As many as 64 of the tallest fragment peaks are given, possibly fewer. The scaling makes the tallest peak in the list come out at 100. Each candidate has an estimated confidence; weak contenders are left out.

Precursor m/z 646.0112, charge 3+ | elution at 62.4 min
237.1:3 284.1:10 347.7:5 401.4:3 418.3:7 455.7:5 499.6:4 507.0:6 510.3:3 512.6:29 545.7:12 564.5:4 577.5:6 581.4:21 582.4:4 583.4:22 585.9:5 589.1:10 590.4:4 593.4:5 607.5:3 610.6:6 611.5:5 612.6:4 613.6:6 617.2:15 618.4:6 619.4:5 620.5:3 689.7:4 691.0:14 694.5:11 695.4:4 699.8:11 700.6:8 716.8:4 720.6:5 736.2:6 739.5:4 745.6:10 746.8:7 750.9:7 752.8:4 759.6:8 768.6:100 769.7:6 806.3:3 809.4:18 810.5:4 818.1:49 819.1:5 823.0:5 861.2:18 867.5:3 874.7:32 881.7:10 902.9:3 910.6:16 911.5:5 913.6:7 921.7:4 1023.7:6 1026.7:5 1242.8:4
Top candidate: STLVHS[Formyl]LFLTDLYKDR
ID confidence: 0.85
Not ruled out: something else - 0.15
Calculated monoisotopic mass: 1935.0102 Da; Precursor error: +0.8 ppm; Matched intensity: 66%
Fragment matches: {"y12 2+": 768.6, "y13 2+": 818.1, "y14 2+": 874.7, "y8 2+ or y12 3+": 512.6, "y14 3+": 583.4, "y4": 581.4, "y6": 809.4, "y7": 910.6, "y15 3+": 617.2, "y11-H2O 2+": 691.0, "y13 3+": 545.7, "y5": 694.5, "y11 2+": 699.8, "b15 2+": 881.7, "y3": 418.3, "b8": 913.6, "y8": 1023.7, "b9": 1026.7, "y7 isotope": 911.5, "y9 2+": 585.9, "y4 isotope": 582.4, "y5 isotope": 695.4, "y6 isotope": 810.5, "b11": 1242.8, "b4": 401.4}

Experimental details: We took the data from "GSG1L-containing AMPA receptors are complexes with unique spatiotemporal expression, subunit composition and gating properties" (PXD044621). Origin (species): Rattus norvegicus. The study characterises AMPA receptor complexes containing the auxiliary subunit GSG1L in rat brain. GSG1L-containing complexes were affinity purified from solubilized brain membranes of wild-type rats with three anti-GSG1L antibodies, with GSG1L knockout brain as negative control, and co-purified proteins were quantified by LC-MS/MS. Recorded for this sample: material: brain membranes; extract: affinity purified protein complexes, in-gel tryptic digest. Protein digestion was performed with trypsin. Note that the instrument was LTQ Orbitrap Elite. The fragment scans are low resolution (about ±0.5 m/z).